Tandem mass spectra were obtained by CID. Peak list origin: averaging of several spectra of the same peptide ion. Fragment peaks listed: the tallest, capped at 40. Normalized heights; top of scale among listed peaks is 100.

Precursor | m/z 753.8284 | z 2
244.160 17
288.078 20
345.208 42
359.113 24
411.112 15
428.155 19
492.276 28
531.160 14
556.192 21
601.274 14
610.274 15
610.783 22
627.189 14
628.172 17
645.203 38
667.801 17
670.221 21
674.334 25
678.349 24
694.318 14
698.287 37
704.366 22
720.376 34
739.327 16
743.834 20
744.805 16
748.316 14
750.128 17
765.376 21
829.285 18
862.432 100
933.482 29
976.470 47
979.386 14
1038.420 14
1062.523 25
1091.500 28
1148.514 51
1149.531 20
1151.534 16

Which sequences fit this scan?
DGDAGDNPSWFTPK [99%]

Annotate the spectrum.
244.160 -> y2, 345.208 -> y3, 492.276 -> y4, 678.349 -> y5, 765.376 -> y6, 862.432 -> y7, 976.470 -> y8, 1091.500 -> y9, 1148.514 -> y10, 610.274 -> y11^2, 667.801 -> y12^2, 288.078 -> b3, 359.113 -> b4, 531.160 -> b6, 645.203 -> b7, 829.285 -> b9, 601.274 -> y11-18^2, 627.189 -> b7-18, 628.172 -> b7-17, 744.805 -> precursor-18^2, 610.783 -> y11^2+i, 1149.531 -> y10+i

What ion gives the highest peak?
What appears at m/z 862.432 is y7, namely the last 7 residues (PSWFTPK), charge 1+.

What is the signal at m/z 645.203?
m/z 645.203, ion b7, the first 7 residues (DGDAGDN), charge 1+.

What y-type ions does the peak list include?
y2, y3, y4, y5, y6, y7, y8, y9, y10, y11 and y12.

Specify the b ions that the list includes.
b3, b4, b6, b7 and b9.